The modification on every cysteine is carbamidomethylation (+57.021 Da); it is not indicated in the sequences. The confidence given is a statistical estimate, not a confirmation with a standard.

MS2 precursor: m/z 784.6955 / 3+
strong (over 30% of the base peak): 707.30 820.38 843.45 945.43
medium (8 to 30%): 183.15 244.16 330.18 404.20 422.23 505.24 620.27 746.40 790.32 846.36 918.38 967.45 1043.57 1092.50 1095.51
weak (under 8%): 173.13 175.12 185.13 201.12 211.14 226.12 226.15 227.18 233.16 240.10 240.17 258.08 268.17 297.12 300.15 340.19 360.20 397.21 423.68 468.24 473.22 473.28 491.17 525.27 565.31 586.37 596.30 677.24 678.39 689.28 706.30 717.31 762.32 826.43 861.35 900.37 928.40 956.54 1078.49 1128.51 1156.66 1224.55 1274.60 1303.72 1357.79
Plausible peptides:
  ALDCCGIAGPLEQFISDTCPK (near certain)
Chemical formula: C99H158N26O34S3; Monoisotopic mass: 2351.0596 Da; Precursor mass error: +2.2 ppm; Intensity explained: 43%; Backbone bonds with an ion: 15 of 20; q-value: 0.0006; Neutral mass: 2351.065 Da
Explained peaks: 244.16: y2; 404.20: y3; 505.24: y4; 620.27: y5; 707.30: y6; 820.38: y7; 967.45: y8; 1095.51: y9; 1224.55: y10; 185.13: b2; 300.15: b3; 677.24: b6; 790.32: b7; 861.35: b8; 918.38: b9; 1128.51: b11; 226.15: y2-H2O; 1078.49: y9-NH3; 900.37: b9-H2O; 762.32: a7; 226.12: int AGP; 268.17: int GPL; 340.19: int PLE; 397.21: int GPLE; 468.24: int PLEQ; 491.17: int CCGI

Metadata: Taxonomy: Mus musculus. Sample details: genotype: wild type. Protease: trypsin. Spectra were acquired by HCD fragmentation; the instrument was Q Exactive Plus.